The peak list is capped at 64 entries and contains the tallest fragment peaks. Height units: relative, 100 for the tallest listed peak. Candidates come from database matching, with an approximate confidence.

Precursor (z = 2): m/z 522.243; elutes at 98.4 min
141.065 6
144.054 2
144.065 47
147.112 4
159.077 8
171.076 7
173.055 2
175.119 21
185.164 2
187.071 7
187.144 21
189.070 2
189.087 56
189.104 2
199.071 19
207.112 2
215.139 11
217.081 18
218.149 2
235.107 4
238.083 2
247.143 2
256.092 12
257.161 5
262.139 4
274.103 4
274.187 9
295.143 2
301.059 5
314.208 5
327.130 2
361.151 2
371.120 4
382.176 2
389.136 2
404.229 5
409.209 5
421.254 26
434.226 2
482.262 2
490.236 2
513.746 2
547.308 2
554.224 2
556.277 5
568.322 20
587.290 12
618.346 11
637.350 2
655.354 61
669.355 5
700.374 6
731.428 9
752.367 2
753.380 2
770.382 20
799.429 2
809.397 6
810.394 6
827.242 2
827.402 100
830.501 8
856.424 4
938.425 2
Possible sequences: {"DTGDSFFVR": 0.99}
Modifications: none | Molecular formula: C46H66N12O16 | Monoisotopic mass: 1042.4720 Da | Matched intensity: 67% | Protein's organism: Bdellovibrio bacteriovorus | Precursor neutral mass: 1042.471 Da | Order not shown by the fragments: D1-T2
Ions assigned: 827.402 = y7; 655.354 = y5; 189.087 = a2; 421.254 = y3; 175.119 = y1; 770.382 = y6; 568.322 = y4; 199.071 = b2-18; 217.081 = b2; 256.092 = b3-18; 274.187 = y2; 159.077 = int(TG); 810.394 = y7-18+i; 809.397 = y7-18; 141.065 = int(TG-18); 404.229 = y3-17; 257.161 = y2-17; 235.107 = int(SF); 274.103 = b3; 371.120 = b4-18; 382.176 = int(SFF); 207.112 = int(SF-28); 637.350 = y5-18; 173.055 = int(GD); 295.143 = int(FF); 247.143 = int(FV); 752.367 = y6-18

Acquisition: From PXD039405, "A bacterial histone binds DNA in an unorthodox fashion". Sample conditions: organism: Bdellovibrio bacteriovorus; material: cells; extract: whole cell extract; method: Q Exactive, HCD, 120 min gradient. Protease: trypsin. The peptide ions were fragmented by HCD.